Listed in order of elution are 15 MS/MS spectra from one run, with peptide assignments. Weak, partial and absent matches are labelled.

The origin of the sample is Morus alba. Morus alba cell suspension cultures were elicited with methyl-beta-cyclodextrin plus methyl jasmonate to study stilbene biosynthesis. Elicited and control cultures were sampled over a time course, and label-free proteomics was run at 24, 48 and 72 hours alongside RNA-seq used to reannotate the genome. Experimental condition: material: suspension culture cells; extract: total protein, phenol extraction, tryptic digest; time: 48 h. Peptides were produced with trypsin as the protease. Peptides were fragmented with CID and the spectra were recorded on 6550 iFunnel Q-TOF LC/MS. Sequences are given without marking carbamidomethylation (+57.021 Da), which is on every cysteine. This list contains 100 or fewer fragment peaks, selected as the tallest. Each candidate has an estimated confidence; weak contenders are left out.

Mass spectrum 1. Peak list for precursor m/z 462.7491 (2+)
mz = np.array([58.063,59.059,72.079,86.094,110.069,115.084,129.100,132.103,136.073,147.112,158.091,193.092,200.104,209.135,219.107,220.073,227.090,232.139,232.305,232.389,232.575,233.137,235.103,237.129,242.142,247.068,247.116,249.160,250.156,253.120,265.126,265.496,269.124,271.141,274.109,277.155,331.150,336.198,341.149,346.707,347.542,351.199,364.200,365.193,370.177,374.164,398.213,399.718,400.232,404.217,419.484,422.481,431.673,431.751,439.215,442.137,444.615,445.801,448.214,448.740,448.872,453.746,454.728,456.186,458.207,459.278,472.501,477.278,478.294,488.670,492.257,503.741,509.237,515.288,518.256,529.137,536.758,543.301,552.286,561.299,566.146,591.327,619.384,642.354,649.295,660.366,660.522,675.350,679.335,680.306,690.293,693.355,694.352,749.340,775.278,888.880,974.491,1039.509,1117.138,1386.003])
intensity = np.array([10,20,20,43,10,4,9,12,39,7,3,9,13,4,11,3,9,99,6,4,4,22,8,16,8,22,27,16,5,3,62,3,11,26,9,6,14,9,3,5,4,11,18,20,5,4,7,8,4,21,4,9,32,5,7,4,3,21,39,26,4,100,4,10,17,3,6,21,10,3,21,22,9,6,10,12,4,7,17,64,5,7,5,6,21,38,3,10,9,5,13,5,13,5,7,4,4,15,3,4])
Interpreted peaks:
precursor-H2O++: 453.746
y2: 232.139
y5: 561.299
b2: 265.126
immonium L/I: 86.094
y4: 448.214
y6: 660.366
b2-H2O: 247.116
b4: 477.278
immonium V: 72.079
b3: 364.200
b6-H2O: 675.350
immonium H: 110.069
a3: 336.198
y6-H2O: 642.354
b6: 693.355
b4-H2O: 459.278
y1-NH3: 158.091
Candidates, best first:
#1 [Formyl]-VHVLTDGR [85%]
PTMs: formylation on the N-terminus; Calculated monoisotopic mass: 923.4825 Da

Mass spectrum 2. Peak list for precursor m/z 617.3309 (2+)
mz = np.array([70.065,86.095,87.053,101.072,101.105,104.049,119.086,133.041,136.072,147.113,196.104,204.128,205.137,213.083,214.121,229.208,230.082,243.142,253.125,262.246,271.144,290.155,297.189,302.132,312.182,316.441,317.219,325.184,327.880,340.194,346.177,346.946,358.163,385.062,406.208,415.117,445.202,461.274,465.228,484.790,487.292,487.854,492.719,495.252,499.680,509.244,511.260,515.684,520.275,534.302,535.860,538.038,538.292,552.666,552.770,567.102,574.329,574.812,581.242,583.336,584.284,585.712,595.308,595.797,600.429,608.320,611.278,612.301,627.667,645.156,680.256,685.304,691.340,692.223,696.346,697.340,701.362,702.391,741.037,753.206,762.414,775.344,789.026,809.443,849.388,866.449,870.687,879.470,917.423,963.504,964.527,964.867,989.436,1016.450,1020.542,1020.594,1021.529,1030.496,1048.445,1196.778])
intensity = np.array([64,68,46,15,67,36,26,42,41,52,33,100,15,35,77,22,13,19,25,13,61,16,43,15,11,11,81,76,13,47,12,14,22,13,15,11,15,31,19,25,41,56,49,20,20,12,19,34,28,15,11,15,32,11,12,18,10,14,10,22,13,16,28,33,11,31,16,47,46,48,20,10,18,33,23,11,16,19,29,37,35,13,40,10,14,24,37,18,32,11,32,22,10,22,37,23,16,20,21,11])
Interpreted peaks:
y3: 317.219
b2: 214.121
immonium L/I: 86.095
immonium P: 70.065
b3: 271.144
y1: 147.113
y10: 1020.542
b9: 917.423
b6: 538.292
precursor-H2O++: 608.320
b3-H2O: 253.125
y8: 866.449
y6: 696.346
a3: 243.142
b7: 701.362
y11++: 574.812
y9: 963.504
y7: 809.443
Candidates, best first:
#1 [Formyl]-GKGPGLYTDIGK [80%]

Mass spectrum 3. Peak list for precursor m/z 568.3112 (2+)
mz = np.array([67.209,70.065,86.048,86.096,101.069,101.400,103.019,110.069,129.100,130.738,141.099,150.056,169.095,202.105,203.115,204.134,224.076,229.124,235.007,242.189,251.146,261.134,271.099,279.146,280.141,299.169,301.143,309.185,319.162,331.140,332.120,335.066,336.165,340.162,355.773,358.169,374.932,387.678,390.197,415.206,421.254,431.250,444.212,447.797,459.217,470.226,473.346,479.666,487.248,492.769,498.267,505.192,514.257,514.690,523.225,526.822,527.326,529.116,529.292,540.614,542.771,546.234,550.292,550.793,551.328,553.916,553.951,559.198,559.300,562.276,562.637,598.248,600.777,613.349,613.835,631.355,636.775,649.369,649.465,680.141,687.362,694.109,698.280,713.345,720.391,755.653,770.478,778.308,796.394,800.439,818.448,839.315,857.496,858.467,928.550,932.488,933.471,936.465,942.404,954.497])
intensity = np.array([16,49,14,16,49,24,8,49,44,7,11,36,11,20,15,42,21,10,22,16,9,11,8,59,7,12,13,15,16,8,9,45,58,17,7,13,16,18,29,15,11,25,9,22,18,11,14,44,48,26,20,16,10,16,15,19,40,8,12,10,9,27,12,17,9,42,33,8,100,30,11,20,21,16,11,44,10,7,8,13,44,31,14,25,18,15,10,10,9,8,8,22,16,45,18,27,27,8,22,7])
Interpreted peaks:
precursor-H2O++: 559.300
b2: 279.146
b3: 336.165
immonium P: 70.065
immonium H: 110.069
y5: 487.248
b6-H2O: 631.355
y7: 687.362
y2: 204.134
y4: 390.197
b9: 932.488
immonium L/I: 86.096
y3: 319.162
b5: 550.292
y5-NH3: 470.226
b2-H2O: 261.134
a2: 251.146
y8: 800.439
b6: 649.369
Candidates, best first:
#1 [Formyl]-IHGLTVPADGK [85%]
PTMs: formylation on the N-terminus; Calculated monoisotopic mass: 1134.6033 Da

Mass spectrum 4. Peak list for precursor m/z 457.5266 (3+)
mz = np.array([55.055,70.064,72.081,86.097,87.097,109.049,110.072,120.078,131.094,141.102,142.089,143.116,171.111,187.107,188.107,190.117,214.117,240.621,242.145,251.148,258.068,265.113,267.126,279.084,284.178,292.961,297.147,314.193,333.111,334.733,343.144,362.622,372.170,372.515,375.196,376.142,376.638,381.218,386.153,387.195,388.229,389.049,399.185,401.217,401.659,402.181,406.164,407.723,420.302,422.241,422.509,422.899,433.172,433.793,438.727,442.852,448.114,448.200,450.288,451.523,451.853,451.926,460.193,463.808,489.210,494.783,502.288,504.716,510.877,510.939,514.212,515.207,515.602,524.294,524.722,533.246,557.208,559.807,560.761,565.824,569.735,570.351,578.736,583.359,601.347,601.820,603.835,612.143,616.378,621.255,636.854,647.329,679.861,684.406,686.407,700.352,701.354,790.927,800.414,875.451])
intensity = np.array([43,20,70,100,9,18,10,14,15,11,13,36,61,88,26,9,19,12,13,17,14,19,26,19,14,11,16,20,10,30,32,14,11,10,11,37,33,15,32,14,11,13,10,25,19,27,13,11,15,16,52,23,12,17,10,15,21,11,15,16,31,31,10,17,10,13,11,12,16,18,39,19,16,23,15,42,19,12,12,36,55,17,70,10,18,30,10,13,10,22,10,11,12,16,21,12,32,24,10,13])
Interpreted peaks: none
Candidates, best first: none found

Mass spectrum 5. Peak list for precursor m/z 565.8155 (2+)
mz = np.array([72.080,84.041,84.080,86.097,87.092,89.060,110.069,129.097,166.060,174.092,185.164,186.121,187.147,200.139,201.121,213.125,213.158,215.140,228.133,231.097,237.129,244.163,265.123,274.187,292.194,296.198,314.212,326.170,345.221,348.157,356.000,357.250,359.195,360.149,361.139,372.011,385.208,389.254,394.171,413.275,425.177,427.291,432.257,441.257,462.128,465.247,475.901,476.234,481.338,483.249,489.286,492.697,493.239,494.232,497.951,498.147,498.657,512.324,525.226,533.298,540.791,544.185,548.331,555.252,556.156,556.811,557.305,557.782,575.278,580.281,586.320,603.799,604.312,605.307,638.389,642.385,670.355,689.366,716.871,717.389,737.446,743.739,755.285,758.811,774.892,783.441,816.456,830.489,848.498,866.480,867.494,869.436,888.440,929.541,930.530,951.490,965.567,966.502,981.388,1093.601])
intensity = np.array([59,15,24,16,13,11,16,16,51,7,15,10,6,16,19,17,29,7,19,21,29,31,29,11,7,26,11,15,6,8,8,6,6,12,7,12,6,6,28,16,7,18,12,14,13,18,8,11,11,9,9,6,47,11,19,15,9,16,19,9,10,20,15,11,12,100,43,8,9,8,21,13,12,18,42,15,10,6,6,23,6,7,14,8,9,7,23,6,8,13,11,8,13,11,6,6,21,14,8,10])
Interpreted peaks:
precursor-H2O++: 556.811
immonium V: 72.080
b1: 166.060
b4: 493.239
precursor-NH3++: 557.305
y6: 638.389
y2: 244.163
b3: 394.171
int VPV: 296.198
immonium K-NH3: 84.080
y9: 965.567
a4: 465.247
immonium H: 110.069
int EVP: 326.170
b9-H2O: 966.502
y8-H2O: 848.498
b8-H2O: 869.436
y7: 737.446
b6: 689.366
Candidates, best first:
#1 [Formyl]-HVEVPVPTPK [90%]
PTMs: formylation on the N-terminus; Calculated monoisotopic mass: 1129.6132 Da

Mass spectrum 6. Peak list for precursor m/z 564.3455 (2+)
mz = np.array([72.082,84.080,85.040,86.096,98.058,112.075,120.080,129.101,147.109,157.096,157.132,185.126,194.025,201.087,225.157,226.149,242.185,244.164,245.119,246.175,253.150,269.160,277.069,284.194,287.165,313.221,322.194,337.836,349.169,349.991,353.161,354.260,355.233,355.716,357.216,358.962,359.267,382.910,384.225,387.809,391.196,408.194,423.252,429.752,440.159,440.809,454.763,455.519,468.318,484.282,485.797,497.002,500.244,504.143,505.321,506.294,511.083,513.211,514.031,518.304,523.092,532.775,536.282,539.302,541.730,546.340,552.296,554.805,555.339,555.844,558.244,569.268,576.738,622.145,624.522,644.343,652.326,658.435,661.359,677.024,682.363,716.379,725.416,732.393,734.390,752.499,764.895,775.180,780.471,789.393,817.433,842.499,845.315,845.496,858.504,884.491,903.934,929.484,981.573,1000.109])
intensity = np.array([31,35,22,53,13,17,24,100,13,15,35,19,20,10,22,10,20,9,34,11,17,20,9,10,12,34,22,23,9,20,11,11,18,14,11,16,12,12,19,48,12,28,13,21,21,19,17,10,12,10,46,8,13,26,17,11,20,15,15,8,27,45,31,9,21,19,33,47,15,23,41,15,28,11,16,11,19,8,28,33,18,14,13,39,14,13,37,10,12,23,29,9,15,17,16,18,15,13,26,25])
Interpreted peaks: none
Candidates, best first: no confident match

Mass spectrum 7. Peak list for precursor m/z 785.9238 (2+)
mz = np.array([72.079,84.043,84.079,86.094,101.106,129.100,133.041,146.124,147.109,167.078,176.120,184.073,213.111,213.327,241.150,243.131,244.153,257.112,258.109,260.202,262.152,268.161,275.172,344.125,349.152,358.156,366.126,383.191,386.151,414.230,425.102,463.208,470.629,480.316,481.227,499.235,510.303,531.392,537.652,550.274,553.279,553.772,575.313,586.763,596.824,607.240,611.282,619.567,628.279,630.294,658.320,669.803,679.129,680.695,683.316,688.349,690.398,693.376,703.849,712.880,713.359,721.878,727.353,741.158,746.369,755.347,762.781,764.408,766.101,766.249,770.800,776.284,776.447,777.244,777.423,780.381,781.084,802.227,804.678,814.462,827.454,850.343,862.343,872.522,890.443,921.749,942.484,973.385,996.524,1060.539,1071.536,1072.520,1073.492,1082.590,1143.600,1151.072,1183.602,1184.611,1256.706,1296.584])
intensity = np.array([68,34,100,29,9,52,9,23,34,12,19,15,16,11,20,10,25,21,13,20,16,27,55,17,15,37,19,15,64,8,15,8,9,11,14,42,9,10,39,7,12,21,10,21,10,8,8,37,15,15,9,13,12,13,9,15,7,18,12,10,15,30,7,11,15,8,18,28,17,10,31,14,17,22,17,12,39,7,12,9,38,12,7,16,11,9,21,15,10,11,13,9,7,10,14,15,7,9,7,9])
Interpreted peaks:
immonium V: 72.079
y13++: 721.878
immonium L/I: 86.094
y12++: 693.376
precursor-NH3++: 777.423
y13-NH3++: 713.359
y10: 1143.600
b5: 575.313
y9: 996.524
b13++: 712.880
a1: 101.106
b11 M+1: 1184.611
y11: 1256.706
b11: 1183.602
Candidates, best first:
#1 KGELFLADVSTQLK, carrying a sodium ion in place of a proton (+21.982 Da) at an undetermined site [40%]

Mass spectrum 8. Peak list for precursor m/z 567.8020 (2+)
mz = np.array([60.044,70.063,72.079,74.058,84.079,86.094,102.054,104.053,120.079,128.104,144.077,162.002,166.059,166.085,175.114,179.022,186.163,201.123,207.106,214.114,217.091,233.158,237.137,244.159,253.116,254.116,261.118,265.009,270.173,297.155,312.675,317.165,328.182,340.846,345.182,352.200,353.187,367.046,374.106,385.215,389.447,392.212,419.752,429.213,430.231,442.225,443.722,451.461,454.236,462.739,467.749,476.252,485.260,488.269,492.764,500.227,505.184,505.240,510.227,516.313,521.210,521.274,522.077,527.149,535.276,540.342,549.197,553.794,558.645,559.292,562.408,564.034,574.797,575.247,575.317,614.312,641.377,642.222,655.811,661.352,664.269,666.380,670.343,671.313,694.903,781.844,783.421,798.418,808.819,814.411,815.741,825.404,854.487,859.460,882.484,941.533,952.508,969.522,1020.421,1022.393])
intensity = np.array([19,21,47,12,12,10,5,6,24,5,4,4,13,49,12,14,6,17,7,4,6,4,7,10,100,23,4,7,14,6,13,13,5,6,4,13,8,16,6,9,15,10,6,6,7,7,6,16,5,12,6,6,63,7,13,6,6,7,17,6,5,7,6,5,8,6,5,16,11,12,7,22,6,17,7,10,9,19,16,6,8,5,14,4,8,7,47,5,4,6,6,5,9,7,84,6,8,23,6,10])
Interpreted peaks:
y2: 253.116
b8: 882.484
b9++: 485.260
y1: 166.085
immonium V: 72.079
b7: 783.421
immonium F: 120.079
b9: 969.522
immonium P: 70.063
immonium S: 60.044
a2: 201.123
b6: 670.343
precursor-NH3++: 559.292
b7++: 392.212
immonium L/I: 86.094
b3: 385.215
a8: 854.487
b9-NH3: 952.508
int RPMG: 442.225
b9-H2O++: 476.252
immonium M: 104.053
int DRPM: 500.227
Candidates, best first:
#1 IDRPMGIVSF [95%]
PTMs: none; Calculated monoisotopic mass: 1133.5903 Da; Cleavage: one end was not made by the enzyme

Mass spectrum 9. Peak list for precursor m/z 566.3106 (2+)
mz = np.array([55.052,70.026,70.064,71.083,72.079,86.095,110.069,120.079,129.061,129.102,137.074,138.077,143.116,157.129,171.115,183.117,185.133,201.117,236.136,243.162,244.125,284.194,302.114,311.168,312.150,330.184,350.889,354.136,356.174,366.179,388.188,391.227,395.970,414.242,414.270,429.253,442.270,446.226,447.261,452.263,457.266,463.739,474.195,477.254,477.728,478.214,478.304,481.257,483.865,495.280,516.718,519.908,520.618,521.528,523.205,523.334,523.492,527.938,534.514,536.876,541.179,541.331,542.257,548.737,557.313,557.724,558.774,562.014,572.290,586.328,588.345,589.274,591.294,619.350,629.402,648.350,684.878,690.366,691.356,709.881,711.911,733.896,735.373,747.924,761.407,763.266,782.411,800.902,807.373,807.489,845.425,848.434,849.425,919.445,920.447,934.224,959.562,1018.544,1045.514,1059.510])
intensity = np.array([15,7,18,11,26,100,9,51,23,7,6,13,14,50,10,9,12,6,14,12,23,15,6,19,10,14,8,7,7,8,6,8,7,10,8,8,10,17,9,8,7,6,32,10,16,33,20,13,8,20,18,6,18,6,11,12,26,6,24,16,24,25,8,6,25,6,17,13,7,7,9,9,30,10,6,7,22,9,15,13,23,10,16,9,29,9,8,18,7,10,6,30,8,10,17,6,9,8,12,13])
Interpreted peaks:
immonium L/I: 86.095
y4: 478.214
y8: 848.434
y5: 591.294
y7: 761.407
immonium V: 72.079
b6: 541.331
precursor-H2O++: 557.313
b3: 284.194
a2: 143.116
y9++: 481.257
b6-H2O: 523.334
b2: 171.115
b5: 442.270
y6: 690.366
y10: 1018.544
Candidates, best first:
#1 LGLSAVIMGS[Formyl]R [85%]
PTMs: formylation on S10; Calculated monoisotopic mass: 1130.6118 Da

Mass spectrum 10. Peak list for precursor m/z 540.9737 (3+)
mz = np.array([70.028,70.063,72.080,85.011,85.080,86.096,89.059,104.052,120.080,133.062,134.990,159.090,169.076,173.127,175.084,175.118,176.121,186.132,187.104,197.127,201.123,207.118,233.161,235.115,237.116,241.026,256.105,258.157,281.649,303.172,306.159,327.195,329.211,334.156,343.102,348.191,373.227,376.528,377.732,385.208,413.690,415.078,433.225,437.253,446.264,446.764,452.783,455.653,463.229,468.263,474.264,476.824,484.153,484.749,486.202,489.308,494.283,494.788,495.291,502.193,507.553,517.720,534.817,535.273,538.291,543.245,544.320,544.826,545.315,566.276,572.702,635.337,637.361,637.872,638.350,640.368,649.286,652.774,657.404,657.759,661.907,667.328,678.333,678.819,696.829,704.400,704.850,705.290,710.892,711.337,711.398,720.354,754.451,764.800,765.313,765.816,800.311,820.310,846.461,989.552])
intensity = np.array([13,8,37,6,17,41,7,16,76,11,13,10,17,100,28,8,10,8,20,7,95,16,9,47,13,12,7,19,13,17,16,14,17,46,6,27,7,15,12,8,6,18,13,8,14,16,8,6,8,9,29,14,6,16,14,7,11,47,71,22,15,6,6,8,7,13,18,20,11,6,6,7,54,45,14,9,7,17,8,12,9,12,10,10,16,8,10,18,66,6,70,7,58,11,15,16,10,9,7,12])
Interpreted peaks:
a2: 173.127
b2: 201.123
immonium F: 120.080
y13++ M+1: 711.398
y13++: 710.892
y8: 754.451
y12++: 637.361
y10++: 494.788
immonium L/I: 86.096
immonium V: 72.080
y13+++: 474.264
b3: 348.191
y11++ M+1: 544.826
y11++: 544.320
y9++ M+1: 446.764
y9++: 446.264
int FWV: 433.225
y8++: 377.732
immonium W: 159.090
y7: 657.404
immonium P: 70.063
y1: 175.118
Candidates, best first:
#1 SLFWVPHPGGAAILR [99%]
PTMs: none; Calculated monoisotopic mass: 1619.8936 Da; Cleavage: one end was not made by the enzyme

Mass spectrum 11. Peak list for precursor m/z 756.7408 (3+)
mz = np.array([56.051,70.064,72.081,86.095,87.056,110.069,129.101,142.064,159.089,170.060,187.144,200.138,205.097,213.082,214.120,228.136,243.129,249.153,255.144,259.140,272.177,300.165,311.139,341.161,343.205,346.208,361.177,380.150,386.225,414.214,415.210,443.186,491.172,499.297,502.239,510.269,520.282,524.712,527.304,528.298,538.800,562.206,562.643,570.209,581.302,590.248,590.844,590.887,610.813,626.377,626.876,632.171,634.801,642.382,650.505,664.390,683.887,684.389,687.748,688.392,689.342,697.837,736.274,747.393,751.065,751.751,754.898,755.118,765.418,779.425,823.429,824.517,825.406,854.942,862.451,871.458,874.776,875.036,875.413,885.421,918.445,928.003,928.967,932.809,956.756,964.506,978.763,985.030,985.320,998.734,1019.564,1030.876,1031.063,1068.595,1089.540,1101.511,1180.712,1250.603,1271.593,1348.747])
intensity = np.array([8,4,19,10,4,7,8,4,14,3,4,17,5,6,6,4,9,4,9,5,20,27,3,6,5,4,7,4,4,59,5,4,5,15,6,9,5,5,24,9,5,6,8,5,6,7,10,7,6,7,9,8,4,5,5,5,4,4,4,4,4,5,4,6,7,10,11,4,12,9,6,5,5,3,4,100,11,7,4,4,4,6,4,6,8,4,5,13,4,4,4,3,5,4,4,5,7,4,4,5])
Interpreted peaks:
y15++: 871.458
b3: 414.214
b2: 300.165
b4: 527.304
a2: 272.177
immonium V: 72.081
int LN-CO: 200.138
immonium W: 159.089
y17++: 985.030
y13++: 765.418
immonium L/I: 86.095
y10++: 590.844
y11++ M+1: 626.876
b4-NH3: 510.269
y11++: 626.377
precursor-NH3+++: 751.065
y10: 1180.712
y16++: 928.003
y12-H2O: 1348.747
y5: 642.382
immonium N: 87.056
y15-H2O++: 862.451
a3: 386.225
int LN: 228.136
y12++ M+1: 684.389
immonium P: 70.064
y12++: 683.887
b7-NH3: 885.421
Candidates, best first:
#1 WLNIPDYDAPTQLVKPLER [90%]
PTMs: none; Calculated monoisotopic mass: 2267.1950 Da; Cleavage: one end was not made by the enzyme

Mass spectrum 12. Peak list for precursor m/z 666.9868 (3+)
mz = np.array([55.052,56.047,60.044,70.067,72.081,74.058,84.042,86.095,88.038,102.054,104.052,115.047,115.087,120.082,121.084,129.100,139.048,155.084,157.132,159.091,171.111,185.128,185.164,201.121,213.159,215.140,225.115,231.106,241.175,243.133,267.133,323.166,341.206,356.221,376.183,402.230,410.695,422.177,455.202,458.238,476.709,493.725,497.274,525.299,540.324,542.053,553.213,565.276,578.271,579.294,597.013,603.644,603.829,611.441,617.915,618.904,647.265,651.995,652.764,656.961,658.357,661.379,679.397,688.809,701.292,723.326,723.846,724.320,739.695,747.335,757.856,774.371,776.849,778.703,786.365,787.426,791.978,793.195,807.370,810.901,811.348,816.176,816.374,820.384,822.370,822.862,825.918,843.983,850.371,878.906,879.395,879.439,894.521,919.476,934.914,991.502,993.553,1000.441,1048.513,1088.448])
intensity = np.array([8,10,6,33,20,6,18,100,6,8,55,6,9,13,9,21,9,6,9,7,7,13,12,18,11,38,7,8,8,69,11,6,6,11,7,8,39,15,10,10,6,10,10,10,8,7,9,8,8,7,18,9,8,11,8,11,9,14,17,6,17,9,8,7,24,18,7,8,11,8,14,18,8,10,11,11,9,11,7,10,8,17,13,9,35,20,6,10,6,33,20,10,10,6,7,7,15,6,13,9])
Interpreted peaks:
immonium L/I: 86.095
b2: 243.133
immonium M: 104.052
y7++: 410.695
a2: 215.140
y14++: 822.370
y15++: 878.906
immonium P: 70.067
y12++: 701.292
immonium V: 72.081
y6: 723.326
y3: 422.177
y13++: 757.856
b9: 1048.513
int LA: 185.128
b3: 356.221
y7: 820.384
int LA-CO: 157.132
y4: 553.213
immonium E: 102.054
y16-NH3++: 934.914
int GL: 171.111
b8: 919.476
immonium S: 60.044
Candidates, best first:
#1 LEIELAEVEMPGLMSCR and a sodium ion in place of a proton (+21.982 Da), position not fixed by the fragments [90%]

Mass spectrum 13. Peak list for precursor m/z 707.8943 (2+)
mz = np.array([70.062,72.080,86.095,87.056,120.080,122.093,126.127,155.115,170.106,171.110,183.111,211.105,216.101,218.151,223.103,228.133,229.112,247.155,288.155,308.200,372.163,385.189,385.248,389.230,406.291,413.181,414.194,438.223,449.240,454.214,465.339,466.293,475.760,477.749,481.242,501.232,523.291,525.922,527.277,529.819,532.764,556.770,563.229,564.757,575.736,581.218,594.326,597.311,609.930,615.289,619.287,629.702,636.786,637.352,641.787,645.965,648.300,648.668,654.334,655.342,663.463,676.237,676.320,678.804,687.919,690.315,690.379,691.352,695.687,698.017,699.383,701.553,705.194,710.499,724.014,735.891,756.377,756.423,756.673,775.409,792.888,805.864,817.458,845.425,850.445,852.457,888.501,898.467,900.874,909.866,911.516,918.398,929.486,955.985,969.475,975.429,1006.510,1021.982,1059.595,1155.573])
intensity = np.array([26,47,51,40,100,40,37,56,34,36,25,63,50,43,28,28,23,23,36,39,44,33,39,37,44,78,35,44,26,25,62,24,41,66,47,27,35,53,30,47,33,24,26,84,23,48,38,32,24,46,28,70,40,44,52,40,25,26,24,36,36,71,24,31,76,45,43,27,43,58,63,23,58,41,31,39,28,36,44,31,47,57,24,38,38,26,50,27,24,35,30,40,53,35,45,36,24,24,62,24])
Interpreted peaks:
precursor-NH3++: 699.383
b2-H2O: 211.105
immonium L/I: 86.095
y7: 888.501
immonium V: 72.080
b4: 414.194
y6: 775.409
b5: 527.277
b2: 229.112
Candidates, best first:
#1 [Formyl]-TVQGLIEELEKK [20%]
#2 T[Formyl]VQGLIEELEKK [5%]

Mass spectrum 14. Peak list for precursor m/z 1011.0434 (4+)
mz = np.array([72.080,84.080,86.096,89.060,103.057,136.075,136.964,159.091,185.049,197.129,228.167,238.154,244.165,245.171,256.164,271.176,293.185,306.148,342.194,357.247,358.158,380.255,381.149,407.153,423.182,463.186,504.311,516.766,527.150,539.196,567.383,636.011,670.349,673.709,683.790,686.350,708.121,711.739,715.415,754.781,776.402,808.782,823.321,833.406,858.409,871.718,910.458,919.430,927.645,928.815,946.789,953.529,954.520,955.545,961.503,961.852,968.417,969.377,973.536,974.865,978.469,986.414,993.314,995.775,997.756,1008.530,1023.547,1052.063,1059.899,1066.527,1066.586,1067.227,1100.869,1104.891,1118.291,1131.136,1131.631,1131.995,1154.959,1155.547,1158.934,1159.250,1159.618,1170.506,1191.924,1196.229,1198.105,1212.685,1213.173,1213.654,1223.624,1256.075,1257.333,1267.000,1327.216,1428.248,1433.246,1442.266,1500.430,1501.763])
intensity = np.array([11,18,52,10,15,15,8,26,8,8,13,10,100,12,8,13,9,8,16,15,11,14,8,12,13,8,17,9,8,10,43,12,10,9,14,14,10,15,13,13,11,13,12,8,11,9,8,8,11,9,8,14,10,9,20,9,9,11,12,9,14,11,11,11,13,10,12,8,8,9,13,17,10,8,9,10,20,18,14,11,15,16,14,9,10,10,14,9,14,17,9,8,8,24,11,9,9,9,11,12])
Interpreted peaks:
y2: 244.165
immonium L/I: 86.096
y5: 567.383
immonium W: 159.091
b20++ M+1: 1131.631
b25+++: 961.503
immonium K-NH3: 84.080
immonium Y: 136.075
b29+++: 1158.934
y3: 357.247
b17++: 953.529
y11-H2O++: 686.350
y9: 1159.618
b21+++: 808.782
a2: 228.167
b26+++: 1023.547
int ENY: 407.153
y8: 973.536
b17+++: 636.011
int IDE: 358.158
immonium V: 72.080
b20++: 1131.136
b2-H2O: 238.154
b25-NH3++: 1433.246
b21++: 1212.685
b18+++: 673.709
b2: 256.164
Candidates, best first:
#1 [Formyl]-KVPVLVHHDKPLAESQVILEYIDETWENYPILPK [20%]
#2 KVPVLVHHDKPLAES[Formyl]QVILEYIDETWENYPILPK [5%]

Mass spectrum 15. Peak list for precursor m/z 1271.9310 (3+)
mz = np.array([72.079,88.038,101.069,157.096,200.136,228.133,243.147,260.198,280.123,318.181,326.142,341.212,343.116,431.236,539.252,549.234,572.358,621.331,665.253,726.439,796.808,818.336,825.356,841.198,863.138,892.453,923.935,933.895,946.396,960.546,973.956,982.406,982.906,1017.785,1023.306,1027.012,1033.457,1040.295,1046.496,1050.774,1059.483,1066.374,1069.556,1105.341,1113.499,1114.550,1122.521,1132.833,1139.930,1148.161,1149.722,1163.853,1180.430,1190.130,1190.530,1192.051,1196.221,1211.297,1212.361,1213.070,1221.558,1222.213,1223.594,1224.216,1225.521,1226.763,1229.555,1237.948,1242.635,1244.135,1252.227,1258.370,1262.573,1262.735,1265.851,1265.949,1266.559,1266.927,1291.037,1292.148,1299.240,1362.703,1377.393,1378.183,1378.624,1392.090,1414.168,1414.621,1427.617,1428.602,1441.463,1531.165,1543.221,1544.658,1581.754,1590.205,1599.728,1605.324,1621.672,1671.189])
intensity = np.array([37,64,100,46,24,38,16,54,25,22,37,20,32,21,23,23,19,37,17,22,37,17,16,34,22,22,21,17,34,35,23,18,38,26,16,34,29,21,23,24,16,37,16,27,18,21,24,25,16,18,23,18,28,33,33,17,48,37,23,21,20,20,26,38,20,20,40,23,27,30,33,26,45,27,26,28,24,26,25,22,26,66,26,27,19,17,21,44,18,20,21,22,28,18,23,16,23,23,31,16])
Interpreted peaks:
immonium Q: 101.069
immonium D: 88.038
y2: 260.198
b2: 228.133
immonium V: 72.079
y10: 960.546
y19++: 1027.012
b28++: 1621.672
precursor-H2O+++: 1265.949
a2: 200.136
y8: 726.439
b12: 1428.602
b26++: 1544.658
Candidates, best first:
#1 NIQTCLEEAFSPYGISDWNSVFWAPHPGGAAIIK, carrying a calcium ion in place of two protons (+37.947 Da) at an undetermined site [25%]